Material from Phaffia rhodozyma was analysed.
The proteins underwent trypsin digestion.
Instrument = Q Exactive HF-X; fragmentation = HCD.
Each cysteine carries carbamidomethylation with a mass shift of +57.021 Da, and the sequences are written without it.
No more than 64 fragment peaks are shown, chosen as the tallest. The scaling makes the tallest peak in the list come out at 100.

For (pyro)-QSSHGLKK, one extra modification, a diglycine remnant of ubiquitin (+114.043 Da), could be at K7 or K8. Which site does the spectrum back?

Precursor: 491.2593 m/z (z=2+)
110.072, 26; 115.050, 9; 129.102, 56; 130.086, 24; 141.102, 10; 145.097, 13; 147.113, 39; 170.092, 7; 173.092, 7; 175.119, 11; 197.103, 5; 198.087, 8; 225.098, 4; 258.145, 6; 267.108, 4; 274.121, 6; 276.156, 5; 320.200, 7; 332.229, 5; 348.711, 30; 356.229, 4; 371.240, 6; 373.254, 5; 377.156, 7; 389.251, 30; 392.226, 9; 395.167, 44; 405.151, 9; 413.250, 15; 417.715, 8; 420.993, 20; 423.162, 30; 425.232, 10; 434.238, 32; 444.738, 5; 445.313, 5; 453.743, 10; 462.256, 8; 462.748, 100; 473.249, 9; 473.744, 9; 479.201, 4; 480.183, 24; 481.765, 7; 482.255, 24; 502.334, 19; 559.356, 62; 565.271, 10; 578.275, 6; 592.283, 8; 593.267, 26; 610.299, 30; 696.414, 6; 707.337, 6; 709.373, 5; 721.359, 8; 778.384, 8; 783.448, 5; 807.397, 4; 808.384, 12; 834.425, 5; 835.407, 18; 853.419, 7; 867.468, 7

The site is K7, and the peptide is written (pyro)-QSSHGLK(gg)K. Placement on K7 fits y1+ at 147.113 and b7+ at 835.407; placement on K8 does not.

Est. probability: 99%
Peak labels:
imm H	110.072
y1-H2O+	129.102
y1-NH3+	130.086
y1+	147.113
y5++	348.711
y2-H2O+	371.240
y2+	389.251
y6++	392.226
a4+	395.167
b4-H2O+	405.151
int(GLK(gg))	413.250
b4+	423.162
b5+	480.183
precursor-H2O++	482.255
y3+	502.334
y4+	559.356
a6+	565.271
b6+	593.267
y5+	696.414
y6+	783.448
b7+	835.407